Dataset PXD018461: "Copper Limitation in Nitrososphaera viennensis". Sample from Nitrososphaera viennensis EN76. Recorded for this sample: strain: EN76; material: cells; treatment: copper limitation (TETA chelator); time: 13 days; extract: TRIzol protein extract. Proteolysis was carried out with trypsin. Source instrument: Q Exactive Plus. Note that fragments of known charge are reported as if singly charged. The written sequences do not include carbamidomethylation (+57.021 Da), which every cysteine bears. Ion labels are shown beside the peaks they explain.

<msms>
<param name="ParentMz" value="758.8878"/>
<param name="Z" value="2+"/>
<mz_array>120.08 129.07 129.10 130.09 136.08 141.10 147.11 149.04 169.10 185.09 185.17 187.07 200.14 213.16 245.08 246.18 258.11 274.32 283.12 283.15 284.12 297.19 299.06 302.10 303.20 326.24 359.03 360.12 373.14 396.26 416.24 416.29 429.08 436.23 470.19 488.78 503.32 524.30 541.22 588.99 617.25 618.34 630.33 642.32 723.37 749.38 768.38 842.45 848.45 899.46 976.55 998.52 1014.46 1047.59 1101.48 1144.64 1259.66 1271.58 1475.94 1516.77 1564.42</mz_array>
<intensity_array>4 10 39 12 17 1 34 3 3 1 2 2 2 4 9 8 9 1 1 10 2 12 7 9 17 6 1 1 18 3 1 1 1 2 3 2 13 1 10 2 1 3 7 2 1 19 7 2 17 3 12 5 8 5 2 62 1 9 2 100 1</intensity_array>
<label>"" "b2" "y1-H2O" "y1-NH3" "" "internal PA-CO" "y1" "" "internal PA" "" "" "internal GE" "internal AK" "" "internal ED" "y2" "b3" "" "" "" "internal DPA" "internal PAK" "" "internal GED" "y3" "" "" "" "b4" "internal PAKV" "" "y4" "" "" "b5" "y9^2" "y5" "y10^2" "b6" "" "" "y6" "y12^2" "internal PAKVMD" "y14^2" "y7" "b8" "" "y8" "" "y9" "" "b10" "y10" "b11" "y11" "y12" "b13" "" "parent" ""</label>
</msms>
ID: AGEDPAKVMDSLGVK
Posterior probability: 0.99
Lower-ranked matches: -
PTMs: none | Elemental formula: C64H109N17O23S | Calculated monoisotopic mass: 1515.7603 Da | Precursor mass error: +0.5 ppm | Explained intensity: 86% | Cleavages seen: 14 of 14 | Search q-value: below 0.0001 | Taxon: Nitrososphaera viennensis | Measured neutral mass: 1515.761 Da | Order not fixed by the main ion series: none